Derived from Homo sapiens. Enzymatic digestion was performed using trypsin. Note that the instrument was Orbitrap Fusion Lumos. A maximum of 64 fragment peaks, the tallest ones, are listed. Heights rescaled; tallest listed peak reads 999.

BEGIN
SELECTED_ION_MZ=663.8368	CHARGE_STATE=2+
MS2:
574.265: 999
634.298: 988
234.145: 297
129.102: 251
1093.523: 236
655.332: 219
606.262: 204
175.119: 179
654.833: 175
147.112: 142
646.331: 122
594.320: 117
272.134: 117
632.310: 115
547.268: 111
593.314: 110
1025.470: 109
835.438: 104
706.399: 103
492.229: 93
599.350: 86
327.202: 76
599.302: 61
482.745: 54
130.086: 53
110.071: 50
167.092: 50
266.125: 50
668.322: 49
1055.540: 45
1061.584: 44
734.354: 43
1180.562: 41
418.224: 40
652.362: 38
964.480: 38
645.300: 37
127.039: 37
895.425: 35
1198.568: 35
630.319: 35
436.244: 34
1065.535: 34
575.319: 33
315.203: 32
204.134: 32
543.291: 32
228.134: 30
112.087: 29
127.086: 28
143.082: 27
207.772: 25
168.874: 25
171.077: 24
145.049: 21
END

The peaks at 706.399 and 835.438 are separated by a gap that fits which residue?
The difference is 129.039, which corresponds to glutamate (E), residue mass 129.043.

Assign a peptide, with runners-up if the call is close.
RDHALLEEQ[Deamidated]SK (99%)

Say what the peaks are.
mz,ion
110.07,imm(H)
112.09,imm(R-NH3)
129.10,y1-H2O
130.09,y1-NH3
147.11,y1
234.15,y2
272.13,b2
418.22,b7^2
482.75,b8^2
492.23,y4
547.27,b9^2
593.31,b5
654.83,p-H2O^2
655.33,p-H2O^2+i
706.40,b6
734.35,y6
835.44,b7
964.48,b8
1055.54,y9
1065.54,a9
1093.52,b9
1180.56,b10

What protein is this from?
Alpha-actinin-4 (ACTN4, O43707), residues 633 to 643.

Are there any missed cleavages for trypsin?
The number of missed sites is 1: after R1.

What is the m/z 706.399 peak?
The peak at m/z 706.399 comes from b6, that is, the first 6 residues (RDHALL), charge 1+.